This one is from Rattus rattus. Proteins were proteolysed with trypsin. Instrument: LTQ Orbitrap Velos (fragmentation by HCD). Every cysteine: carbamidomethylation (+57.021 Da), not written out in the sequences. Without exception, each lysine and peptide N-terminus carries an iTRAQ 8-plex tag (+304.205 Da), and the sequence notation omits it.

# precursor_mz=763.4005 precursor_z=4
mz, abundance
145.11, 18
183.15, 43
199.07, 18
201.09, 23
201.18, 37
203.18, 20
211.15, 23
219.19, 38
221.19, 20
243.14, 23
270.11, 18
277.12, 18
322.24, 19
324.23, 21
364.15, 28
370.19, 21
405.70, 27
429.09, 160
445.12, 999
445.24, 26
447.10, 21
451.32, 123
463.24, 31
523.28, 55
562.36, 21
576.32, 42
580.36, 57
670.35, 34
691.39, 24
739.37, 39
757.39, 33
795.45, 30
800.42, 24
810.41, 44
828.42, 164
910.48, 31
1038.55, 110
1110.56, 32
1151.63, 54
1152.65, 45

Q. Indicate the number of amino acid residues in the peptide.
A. The peptide has 21 residues.

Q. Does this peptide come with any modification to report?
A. Yes. On the peptide: dioxidation on W1.

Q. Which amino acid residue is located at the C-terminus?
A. K (lysine).

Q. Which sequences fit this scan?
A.
  W(diox)FSAPLLLEASEFLAEDSQEK (very likely, 90%)

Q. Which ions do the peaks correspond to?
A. int. PLL at 324.23; int. SEF at 364.15; y1 at 451.32; b1 at 523.28; y2-H2O at 562.36; y2 at 580.36; b2 at 670.35; y3-NH3 at 691.39; b3-H2O at 739.37; b3 at 757.39; y4 at 795.45; a4 at 800.42; b4-H2O at 810.41; b4 at 828.42; y5 at 910.48; b6 at 1038.55; y7 at 1110.56; b7 at 1151.63; b7 isotope at 1152.65

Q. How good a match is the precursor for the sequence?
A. The m/z calculates to 763.4009, so the error is -0.5 ppm.